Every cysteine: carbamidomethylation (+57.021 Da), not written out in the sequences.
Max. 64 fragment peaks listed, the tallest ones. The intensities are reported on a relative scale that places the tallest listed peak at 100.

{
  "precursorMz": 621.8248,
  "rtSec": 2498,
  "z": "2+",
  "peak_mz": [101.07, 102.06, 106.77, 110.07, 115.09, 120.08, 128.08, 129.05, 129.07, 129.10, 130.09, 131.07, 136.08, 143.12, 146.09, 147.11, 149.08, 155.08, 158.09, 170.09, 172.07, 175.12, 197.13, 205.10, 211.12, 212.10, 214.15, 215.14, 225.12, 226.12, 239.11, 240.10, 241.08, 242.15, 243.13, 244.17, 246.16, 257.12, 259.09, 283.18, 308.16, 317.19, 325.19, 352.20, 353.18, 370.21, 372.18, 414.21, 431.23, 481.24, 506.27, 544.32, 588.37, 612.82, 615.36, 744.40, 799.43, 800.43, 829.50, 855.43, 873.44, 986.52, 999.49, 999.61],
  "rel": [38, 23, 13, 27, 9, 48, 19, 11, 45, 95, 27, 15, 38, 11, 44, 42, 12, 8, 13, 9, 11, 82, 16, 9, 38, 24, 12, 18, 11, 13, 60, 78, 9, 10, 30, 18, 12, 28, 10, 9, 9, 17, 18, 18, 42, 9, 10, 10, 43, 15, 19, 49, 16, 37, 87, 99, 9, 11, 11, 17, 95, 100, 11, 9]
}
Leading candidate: QQLEEALNAAR (99%)
Mass error: -1.1 ppm; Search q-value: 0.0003; Source protein: Cingulin (Cgn, A0A5F8MPT6); Protein's organism: Mus musculus; Observed mass: 1241.635 Da; Residues the ladder does not order: none
What each peak is: 101.07 -> a1; 102.06 -> immonium E; 158.09 -> y1-NH3; 175.12 -> y1; 214.15 -> QL-CO internal; 215.14 -> LE-CO internal; 225.12 -> LE-H2O internal; 239.11 -> b2-H2O; 240.10 -> b2-NH3; 241.08 -> EE-H2O internal; 242.15 -> QL internal; 243.13 -> LE internal; 246.16 -> y2; 257.12 -> b2; 259.09 -> EE internal; 317.19 -> y3; 352.20 -> b3-H2O; 353.18 -> b3-NH3; 370.21 -> b3; 372.18 -> LEE internal; 414.21 -> y4-NH3; 431.23 -> y4; 481.24 -> b4-H2O; 544.32 -> y5; 612.82 -> precursor-H2O++; 615.36 -> y6; 744.40 -> y7; 855.43 -> y8-H2O; 873.44 -> y8; 986.52 -> y9

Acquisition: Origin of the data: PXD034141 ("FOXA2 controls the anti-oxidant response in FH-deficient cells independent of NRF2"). Sample origin: Mus musculus. Recorded for this sample: strain: Fh1-/- clone 1 cell line; material: cells; genotype: Fh1 knockout; time: 48 hours culture; extract: RIME immunoprecipitation, on-bead tryptic digest. Enzyme: trypsin. Fragmentation was carried out by HCD, with Q Exactive HF as the instrument.